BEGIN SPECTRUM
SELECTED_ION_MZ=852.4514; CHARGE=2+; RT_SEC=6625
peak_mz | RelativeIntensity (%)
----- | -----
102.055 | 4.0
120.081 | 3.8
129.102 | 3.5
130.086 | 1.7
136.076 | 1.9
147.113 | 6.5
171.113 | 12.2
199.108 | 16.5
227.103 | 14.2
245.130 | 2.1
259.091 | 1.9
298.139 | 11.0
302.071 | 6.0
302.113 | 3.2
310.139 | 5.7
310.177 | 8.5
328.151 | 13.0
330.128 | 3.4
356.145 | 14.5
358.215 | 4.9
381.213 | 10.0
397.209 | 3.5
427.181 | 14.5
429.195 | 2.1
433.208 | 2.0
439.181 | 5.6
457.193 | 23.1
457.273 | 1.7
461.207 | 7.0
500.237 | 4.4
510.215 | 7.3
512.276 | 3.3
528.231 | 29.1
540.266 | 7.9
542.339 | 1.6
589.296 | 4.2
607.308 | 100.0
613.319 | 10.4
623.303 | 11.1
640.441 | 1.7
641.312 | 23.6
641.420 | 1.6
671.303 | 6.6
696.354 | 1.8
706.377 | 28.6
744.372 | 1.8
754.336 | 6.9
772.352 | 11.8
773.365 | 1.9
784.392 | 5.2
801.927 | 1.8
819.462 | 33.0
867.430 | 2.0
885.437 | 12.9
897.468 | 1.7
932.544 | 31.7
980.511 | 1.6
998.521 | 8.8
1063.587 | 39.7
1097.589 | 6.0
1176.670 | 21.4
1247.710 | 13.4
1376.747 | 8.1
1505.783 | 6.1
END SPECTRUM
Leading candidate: TPEEALMILVPEAYK
Match confidence: 99%
Mods: none
Calculated monoisotopic mass: 1702.8852 Da
Precursor error: +1.8 ppm
Explained intensity: 93%
Measured neutral mass: 1702.888 Da
Stretches of unproven order: P11-E12
Ion assignments: 607.308 y5 | 1063.587 y9 | 819.462 y7 | 932.544 y8 | 528.231 b5 | 706.377 y6 | 641.312 b6 | 457.193 b4 | 1176.670 y10 | 199.108 b2 | 427.181 PEEA internal | 356.145 PEE internal | 227.103 PE internal | 1247.710 y11 | 328.151 b3 | 885.437 b8 | 171.113 a2 | 772.352 b7 | 623.303 b6-18 | 298.139 PEA internal | 613.319 a6 | 381.213 y3 | 998.521 b9 | 310.177 y2 | 1376.747 y12 | 540.266 PEEAL internal | 510.215 b5-18 | 461.207 PEAY internal | 671.303 PEEALM internal | 147.113 y1 | 1505.783 y13 | 1097.589 b10 | 310.139 b3-18 | 439.181 b4-18 | 358.215 LMI internal | 500.237 a5 | 589.296 y5-18 | 102.055 immonium E | 129.102 y1-18 | 397.209 VPEA internal | 330.128 EEA internal | 429.195 a4 | 245.130 LM internal | 867.430 b8-18 | 259.091 EE internal | 136.076 immonium Y | 801.927 y14^2 | 130.086 y1-17 | 980.511 b9-18

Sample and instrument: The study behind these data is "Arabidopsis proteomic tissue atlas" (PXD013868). Organism(s): Arabidopsis thaliana. Experimental condition: strain: Columbia-0; genotype: wild type. Proteolytic enzyme: trypsin. Instrument: Q Exactive HF; fragmentation: HCD.